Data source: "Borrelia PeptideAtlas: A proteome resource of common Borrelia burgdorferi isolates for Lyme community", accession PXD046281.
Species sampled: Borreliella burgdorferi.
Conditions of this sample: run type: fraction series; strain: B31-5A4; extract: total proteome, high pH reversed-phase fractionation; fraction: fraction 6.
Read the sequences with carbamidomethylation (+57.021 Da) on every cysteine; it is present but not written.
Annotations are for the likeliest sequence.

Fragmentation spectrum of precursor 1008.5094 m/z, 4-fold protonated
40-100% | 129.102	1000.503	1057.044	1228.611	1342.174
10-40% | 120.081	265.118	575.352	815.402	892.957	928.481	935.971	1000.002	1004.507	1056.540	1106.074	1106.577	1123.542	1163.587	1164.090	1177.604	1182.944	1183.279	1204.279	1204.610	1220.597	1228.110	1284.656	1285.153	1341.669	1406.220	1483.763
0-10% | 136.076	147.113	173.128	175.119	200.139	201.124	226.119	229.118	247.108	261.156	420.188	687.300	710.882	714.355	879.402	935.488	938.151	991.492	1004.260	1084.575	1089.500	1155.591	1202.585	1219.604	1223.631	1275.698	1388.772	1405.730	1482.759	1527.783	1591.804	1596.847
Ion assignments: none made
Best candidate: no peptide assigned
Observed mass: 4030.008 Da